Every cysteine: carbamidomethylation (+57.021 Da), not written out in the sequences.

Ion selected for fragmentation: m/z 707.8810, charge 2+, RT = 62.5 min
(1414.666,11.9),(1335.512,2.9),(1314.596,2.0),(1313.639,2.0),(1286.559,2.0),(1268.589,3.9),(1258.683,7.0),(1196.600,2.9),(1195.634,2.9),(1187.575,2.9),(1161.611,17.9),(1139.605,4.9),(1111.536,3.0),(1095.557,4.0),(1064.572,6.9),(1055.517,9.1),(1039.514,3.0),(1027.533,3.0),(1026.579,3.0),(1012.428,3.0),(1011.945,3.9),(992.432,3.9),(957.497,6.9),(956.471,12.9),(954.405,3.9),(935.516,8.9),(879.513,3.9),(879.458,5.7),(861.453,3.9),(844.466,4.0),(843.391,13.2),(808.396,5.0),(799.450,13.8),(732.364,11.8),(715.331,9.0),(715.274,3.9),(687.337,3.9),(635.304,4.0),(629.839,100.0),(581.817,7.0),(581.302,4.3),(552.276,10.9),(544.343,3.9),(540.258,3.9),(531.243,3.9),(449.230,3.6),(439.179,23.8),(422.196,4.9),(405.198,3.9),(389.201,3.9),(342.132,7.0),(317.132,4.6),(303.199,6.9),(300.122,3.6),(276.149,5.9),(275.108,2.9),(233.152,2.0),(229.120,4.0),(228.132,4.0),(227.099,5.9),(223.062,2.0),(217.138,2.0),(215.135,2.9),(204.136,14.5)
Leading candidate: GVPPEDIYQLVGK
Confidence in the match: near certain, 99%
Modifications: none; Theoretical neutral mass: 1413.7504 Da; Backbone bonds with an ion: 7 of 12; Measured neutral mass: 1413.747 Da; Residues the ladder does not order: G1-V2, D6-Y8, Q9-L10, G12-K13
Assignments: 204.14 (y2), 303.20 (y3), 439.18 (internal-PPED), 544.34 (y5), 581.30 (y10++), 629.84 (y11++), 715.33 (internal-PPEDIY), 935.52 (y8), 1064.57 (y9), 1095.56 (b10-NH3), 1161.61 (y10), 1258.68 (y11)

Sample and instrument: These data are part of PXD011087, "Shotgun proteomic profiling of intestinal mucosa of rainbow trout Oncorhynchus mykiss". The origin of the sample is Oncorhynchus mykiss. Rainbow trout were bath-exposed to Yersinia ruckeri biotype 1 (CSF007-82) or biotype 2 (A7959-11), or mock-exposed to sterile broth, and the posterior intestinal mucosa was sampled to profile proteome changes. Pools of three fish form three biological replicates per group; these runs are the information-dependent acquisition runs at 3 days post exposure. Posterior intestinal mucosa scraped, pooled from 3 fish, lysed in urea/thiourea/CHAPS buffer, FASP digestion with trypsin/Lys-C, iRT peptides spiked; microflow C18 LC on TripleTOF 5600+, information-dependent acquisition (Top-40) for library, SWATH for quantification. Conditions of this sample: material: posterior intestinal mucosa; treatment: Yersinia ruckeri biotype 2 (A7959-11) bath exposure; time: 3 days post exposure; extract: FASP tryptic digest. Proteolytic enzyme: trypsin. Spectrometer: TripleTOF 5600.